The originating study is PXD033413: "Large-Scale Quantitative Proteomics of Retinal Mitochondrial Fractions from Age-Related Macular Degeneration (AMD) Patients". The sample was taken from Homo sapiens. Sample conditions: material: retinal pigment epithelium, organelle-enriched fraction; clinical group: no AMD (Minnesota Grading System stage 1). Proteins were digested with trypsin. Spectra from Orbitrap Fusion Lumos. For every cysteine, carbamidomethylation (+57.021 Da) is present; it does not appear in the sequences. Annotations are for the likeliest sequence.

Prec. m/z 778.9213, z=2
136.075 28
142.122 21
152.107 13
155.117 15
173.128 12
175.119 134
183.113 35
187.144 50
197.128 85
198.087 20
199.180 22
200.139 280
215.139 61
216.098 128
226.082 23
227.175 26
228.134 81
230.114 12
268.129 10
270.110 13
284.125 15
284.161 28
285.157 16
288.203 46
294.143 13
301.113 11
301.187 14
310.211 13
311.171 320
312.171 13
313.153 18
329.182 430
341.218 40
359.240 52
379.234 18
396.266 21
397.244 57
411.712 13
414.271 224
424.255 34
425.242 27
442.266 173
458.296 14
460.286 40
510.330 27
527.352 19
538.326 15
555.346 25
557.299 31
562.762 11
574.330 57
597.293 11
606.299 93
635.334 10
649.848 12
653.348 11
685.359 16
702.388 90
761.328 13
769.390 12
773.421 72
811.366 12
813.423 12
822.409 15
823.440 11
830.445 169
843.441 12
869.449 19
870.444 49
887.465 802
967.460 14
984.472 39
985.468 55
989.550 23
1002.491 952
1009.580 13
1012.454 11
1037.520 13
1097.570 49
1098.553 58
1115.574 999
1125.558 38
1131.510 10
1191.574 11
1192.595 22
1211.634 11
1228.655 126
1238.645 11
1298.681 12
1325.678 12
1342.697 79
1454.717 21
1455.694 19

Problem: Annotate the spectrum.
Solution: 175.119 y1, 187.144 a2, 197.128 b2-H2O, 198.087 internal TN-H2O, 199.180 internal IL-CO, 200.139 internal NI-CO, 215.139 b2, 216.098 internal TN, 227.175 internal IL, 228.134 internal NI, 288.203 y2, 301.113 internal DGGA, 301.187 a3, 311.171 b3-H2O, 329.182 b3, 341.218 internal NIL, 359.240 y3, 414.271 a4, 424.255 b4-H2O, 425.242 b4-NH3, 442.266 b4, 460.286 y4, 527.352 a5, 538.326 b5-NH3, 555.346 b5, 557.299 y5-NH3, 574.330 y5, 653.348 b6-NH3, 685.359 y6-NH3, 702.388 y6, 773.421 y7, 813.423 y8-NH3, 830.445 y8, 869.449 y9-H2O, 870.444 y9-NH3, 887.465 y9, 984.472 y10-H2O, 985.468 y10-NH3, 1002.491 y10, 1097.570 b11, 1098.553 y11-NH3, 1115.574 y11, 1211.634 y12-NH3, 1228.655 y12, 1325.678 y13-NH3, 1342.697 y13

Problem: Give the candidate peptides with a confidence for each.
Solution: LTNILDGGAQNTALR
Probability: 99%

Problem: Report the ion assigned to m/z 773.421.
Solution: Peak at m/z 773.421, assigned y7: the last 7 residues (AQNTALR), charge 1+.

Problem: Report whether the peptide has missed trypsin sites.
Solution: None present.